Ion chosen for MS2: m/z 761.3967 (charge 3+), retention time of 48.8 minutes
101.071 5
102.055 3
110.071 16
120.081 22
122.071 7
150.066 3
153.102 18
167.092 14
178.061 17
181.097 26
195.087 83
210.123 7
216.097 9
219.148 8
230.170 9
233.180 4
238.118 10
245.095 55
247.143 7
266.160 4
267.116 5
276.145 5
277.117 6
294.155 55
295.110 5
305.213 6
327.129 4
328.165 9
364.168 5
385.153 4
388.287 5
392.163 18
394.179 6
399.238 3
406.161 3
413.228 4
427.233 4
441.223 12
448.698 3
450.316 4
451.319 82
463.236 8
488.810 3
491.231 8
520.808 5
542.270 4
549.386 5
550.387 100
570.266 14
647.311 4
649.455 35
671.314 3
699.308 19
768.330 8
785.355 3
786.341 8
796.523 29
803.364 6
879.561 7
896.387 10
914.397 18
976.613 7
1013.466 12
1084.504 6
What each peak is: 451.319 is y1, 550.387 is y2, 649.455 is y3, 796.523 is y4, 520.808 is y6^2, 195.087 is b2, 294.155 is b3, 441.223 is b4, 570.266 is b5, 699.308 is b6, 786.341 is b7, 914.397 is b8, 1013.466 is b9, 1084.504 is b10, 879.561 is y5-CH4SO, 976.613 is y6-CH4SO, 488.810 is y6-CH4SO^2, 276.145 is b3-H2O, 768.330 is b7-H2O, 896.387 is b8-H2O, 448.698 is b8-H2O^2, 167.092 is a2, 266.160 is a3, 413.228 is a4, 542.270 is a5, 671.314 is a6, 216.097 is SQ internal, 219.148 is VF-CO internal, 245.095 is PM(ox) internal, 247.143 is VF internal, 267.116 is M(ox)F-CO internal, 277.117 is FE internal, 295.110 is M(ox)F internal, 392.163 is PM(ox)F internal, 394.179 is M(ox)FV internal, 406.161 is FEE internal, 491.231 is PM(ox)FV internal, 101.071 is Q immonium, 102.055 is E immonium, 110.071 is H immonium, 120.081 is F immonium, 305.213 is tag ion
First choice: GHVFEESQVAGTPM(ox)FVVK(tmtpro), probability 98%
Chemical formula: C97[13C]7H161N23[15N]2O30S | Monoisotopic mass: 2281.1737 Da | Matched intensity: 82% | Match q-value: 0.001 | Protein match: Elongation factor 2 (EEF2, P13639) | Location: 768-785 | Measured neutral mass: 2281.168 Da | Order taken from the database: G1-H2, G11-T12, P13-M14

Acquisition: Source organism: Homo sapiens. Experimental condition: strain: PC3; fraction: 7. The digest was prepared with trypsin. Fragmentation: HCD; instrument: Q Exactive.